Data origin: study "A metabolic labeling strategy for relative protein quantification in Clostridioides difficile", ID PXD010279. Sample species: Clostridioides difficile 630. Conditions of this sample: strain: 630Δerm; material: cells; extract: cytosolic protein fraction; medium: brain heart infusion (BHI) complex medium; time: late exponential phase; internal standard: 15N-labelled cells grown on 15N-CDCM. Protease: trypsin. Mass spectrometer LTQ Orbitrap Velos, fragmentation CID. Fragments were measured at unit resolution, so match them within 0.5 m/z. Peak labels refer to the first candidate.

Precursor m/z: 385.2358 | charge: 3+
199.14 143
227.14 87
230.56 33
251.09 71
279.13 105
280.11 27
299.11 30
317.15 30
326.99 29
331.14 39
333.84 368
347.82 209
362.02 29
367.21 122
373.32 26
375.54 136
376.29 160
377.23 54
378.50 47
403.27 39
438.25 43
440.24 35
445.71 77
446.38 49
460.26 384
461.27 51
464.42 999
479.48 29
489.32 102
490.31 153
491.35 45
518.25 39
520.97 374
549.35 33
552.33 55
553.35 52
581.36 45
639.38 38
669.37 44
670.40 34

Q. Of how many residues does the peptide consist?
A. 11 residues.

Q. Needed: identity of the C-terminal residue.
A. Lysine, symbol K.

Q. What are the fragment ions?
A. 199.14 is a2; 227.14 is b2; 347.82 is b6++ or y10+++; 367.21 is b7-H2O++; 376.29 is b7++; 403.27 is y4; 440.24 is b9++; 460.26 is y5; 461.27 is y5 M+1; 464.42 is y9++; 520.97 is y10++; 581.36 is b5

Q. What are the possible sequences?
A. IIKEPLGGAQK, probability 0.99

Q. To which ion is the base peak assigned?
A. m/z 464.42 is y9++: the last 9 residues (KEPLGGAQK), charge 2+.

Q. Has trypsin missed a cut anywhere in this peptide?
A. 1 found, after K3.

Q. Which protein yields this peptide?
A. Acetyl-coenzyme A carboxylase carboxyl transferase subunit alpha (accA, Q187P7), residues 261 to 271.